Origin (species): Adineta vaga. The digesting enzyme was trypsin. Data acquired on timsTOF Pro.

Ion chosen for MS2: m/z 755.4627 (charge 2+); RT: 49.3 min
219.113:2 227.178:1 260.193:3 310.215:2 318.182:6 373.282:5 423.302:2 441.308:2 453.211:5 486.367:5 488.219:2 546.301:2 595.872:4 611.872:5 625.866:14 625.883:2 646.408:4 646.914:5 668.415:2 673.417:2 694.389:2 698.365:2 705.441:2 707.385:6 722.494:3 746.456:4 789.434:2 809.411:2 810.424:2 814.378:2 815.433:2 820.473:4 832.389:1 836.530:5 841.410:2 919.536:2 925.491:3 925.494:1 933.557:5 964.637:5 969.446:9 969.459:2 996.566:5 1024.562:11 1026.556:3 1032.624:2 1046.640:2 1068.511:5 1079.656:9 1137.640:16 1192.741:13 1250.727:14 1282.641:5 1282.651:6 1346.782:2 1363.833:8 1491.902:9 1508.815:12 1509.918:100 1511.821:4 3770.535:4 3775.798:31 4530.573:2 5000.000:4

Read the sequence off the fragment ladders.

The neutral mass of the precursor (m/z 755.4627, 2+) is 1508.911 Da.

Reading from the C-terminal end, the y series starts at water plus a proton (19.018):
y2 260.193: +241.175 = tentatively K + L/I, order unknown
y3 373.282: +113.089 = L/I
y4 486.367: +113.085 = L/I
y6 722.494: +236.127 = tentatively H + V, order unknown
y7 836.530: +114.036 = N
y8 964.637: +128.107 = K
y9 1079.656: +115.019 = D
y10 1192.741: +113.085 = L/I
From the last y ion up to MH+: 317.18 = a stretch that the mass alone does not identify

In the b series, reading runs from the N-terminus and begins at a proton (1.007):
b2 219.113: +218.106 = tentatively A + F, order unknown
b3 318.182: +99.069 = V
b5 546.301: +228.119 = tentatively D + L/I, or E + V, order unknown
b ion 925.491: +379.190 = a stretch that the mass alone does not identify
b ion 1024.562: +99.071 = V
b ion 1137.640: +113.078 = L/I
b ion 1250.727: +113.087 = L/I
(MH+ - H2O) less the final b ion: 241.18 = tentatively K + L/I, order unknown

Between the cleavages of b 925.491 and y 722.494, by the precursor mass: 137.06 = H

From these steps alone: [gap 218.106]VLDKNHVLL[gap 241.175]. I and L are not distinguished.

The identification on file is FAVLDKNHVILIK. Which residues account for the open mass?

218.106 = FA (calculated 218.106)
241.175 = IK (calculated 241.179)
Calculated mass 1508.908 Da; observed 1508.911 Da.

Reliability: 99%
Fragment ions: 260.193 y2, 373.282 y3, 486.367 y4, 722.494 y6, 836.530 y7, 964.637 y8, 1079.656 y9, 1192.741 y10, 646.408 y11^2, 219.113 b2, 318.182 b3, 546.301 b5, 925.491 b8, 1024.562 b9, 1137.640 b10, 1250.727 b11, 625.866 b11^2, 673.417 y12-17^2, 1346.782 b12-17, 996.566 a9, 746.456 prec-18^2, 1509.918 prec, 646.914 y11^2 13C